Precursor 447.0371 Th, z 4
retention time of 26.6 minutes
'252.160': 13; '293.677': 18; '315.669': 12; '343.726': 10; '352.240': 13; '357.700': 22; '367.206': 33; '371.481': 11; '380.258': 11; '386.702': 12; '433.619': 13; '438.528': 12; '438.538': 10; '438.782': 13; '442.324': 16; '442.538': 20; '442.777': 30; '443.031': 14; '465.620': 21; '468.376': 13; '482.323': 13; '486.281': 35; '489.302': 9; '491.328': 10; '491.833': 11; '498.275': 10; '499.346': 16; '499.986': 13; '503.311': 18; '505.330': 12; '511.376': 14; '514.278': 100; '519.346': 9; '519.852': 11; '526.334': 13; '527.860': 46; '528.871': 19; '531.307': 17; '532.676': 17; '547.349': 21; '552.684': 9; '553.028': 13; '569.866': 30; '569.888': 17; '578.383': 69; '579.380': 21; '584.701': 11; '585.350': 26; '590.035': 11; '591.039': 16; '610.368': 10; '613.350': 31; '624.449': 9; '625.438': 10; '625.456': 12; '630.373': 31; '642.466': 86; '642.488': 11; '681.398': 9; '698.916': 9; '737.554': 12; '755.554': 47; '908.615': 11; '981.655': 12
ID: QVRFVTGNKILRILK
Chance of being right: 99%
Molecular formula: C82H145N25O19
Share of listed intensity explained: 56%
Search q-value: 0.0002
From protein: Small ribosomal subunit protein uS15 (Rps13, P62301)
Taxon: Mus musculus
Precursor neutral mass: 1784.119 Da
Order not shown by the fragments: V2-F4, L11-K15
Annotated peaks: 352.240 y9³⁺, 357.700 b6-NH3²⁺, 367.206 b3-NH3, 442.324 y7²⁺, 442.538 prec-H2O⁴⁺, 442.777 prec-NH3⁴⁺, 443.031 prec-NH3⁴⁺ M+1, 499.346 y8²⁺, 503.311 a4, 511.376 y4-H2O, 514.278 b4-NH3, 519.346 y9-NH3²⁺, 519.852 y9-NH3²⁺ M+1, 527.860 y9²⁺, 531.307 b4, 553.028 y14³⁺, 569.866 y10-NH3²⁺, 578.383 y10²⁺, 613.350 b5-NH3, 625.438 y5-NH3, 630.373 b5, 642.466 y5, 755.554 y6

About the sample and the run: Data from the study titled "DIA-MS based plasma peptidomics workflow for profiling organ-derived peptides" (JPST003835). The origin of the sample is Mus musculus. Sample conditions: material: pancreas; extract: endogenous peptide extract. No enzymatic digestion preceded the measurement of these peptides. Source instrument: timsTOF HT.